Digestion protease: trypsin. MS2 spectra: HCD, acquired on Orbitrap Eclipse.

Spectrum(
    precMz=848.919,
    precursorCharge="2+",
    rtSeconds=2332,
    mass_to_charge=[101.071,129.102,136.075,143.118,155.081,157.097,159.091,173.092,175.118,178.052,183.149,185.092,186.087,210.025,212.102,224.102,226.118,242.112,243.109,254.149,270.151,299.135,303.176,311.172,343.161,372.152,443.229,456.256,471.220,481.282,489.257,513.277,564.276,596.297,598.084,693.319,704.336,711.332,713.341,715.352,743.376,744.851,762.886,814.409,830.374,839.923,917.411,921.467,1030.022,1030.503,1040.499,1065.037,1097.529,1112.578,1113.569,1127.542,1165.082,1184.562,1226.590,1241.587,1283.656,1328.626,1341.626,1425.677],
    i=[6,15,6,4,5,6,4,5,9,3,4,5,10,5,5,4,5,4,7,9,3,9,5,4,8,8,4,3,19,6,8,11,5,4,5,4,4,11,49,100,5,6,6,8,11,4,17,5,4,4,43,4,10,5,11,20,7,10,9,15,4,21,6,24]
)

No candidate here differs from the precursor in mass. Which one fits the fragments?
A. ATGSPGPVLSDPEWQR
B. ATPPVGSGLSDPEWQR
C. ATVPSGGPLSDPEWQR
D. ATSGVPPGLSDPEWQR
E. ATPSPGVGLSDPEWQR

C
A count of matched b and y ions gives 11 for A, 9 for B, 16 for C, 10 for D and 9 for E.

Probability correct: 99%
What each peak is: immonium Q 101.071, b2-H2O 155.081, int PS-CO 157.097, immonium W 159.091, b2 173.092, y1 175.118, int PS 185.092, int GGP 212.102, int PSG-H2O 224.102, int PSG 242.112, b3-H2O 254.149, int PSGG 299.135, y2 303.176, y3 489.257, y9^2+ 564.276, y13-H2O^2+ 704.336, y13^2+ 713.341, y5 715.352, y14^2+ 762.886, y6 830.374, precursor-H2O^2+ 839.923, y7 917.411, y8 1030.503, y9 1127.542, y10 1184.562, y11 1241.587, y12 1328.626, y13 1425.677